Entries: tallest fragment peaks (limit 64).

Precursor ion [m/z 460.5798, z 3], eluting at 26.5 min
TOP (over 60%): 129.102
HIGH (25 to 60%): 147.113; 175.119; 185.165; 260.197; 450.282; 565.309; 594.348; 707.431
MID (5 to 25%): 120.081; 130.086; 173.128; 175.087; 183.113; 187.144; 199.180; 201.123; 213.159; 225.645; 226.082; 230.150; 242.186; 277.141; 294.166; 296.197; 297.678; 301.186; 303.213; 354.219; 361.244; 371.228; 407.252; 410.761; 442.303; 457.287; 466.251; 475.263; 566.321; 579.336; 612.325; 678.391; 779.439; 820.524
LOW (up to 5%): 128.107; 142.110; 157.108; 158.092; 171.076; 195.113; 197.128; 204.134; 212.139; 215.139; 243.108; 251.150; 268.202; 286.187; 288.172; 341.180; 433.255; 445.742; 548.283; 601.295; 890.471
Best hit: TKENQTIDFKR
Estimated confidence: 95%
Modified residues: none
Chemical formula: C59H98N18O20
Theoretical neutral mass: 1378.7205 Da
Error: -2.1 ppm
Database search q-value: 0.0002
Protein match: lipoate--protein ligase (TDE_2647, Q73JC8)
Position in protein: 91-101
Precursor neutral mass: 1378.718 Da
Residues the ladder does not order: T1-K2, E3-Q5
What each peak is: 175.119 is y1+; 303.213 is y2+; 450.282 is y3+; 225.645 is y3++; 565.309 is y4+; 678.391 is y5+; 779.439 is y6+; 230.150 is b2+; 601.295 is b5+; 157.108 is y1-H2O+; 158.092 is y1-NH3+; 286.187 is y2-NH3+; 433.255 is y3-NH3+; 548.283 is y4-NH3+; 890.471 is y7-NH3+; 445.742 is y7-NH3++; 212.139 is b2-H2O+; 341.180 is b3-H2O+; 120.081 is imm F
Likely interfering peptide: VLLHRPGK/2 at m/z 460.29, with 147.113 is y1+; 204.134 is y2+; 213.159 is b2+; 301.186 is y3+; 457.287 is y4+; 594.348 is y5+; 707.431 is y6+

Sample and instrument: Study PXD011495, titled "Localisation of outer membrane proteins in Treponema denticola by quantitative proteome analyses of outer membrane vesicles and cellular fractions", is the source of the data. The origin of the sample is Treponema denticola ATCC 35405. Sample details: strain: ATCC 35405. Protease used: trypsin. MS/MS acquired on Q Exactive.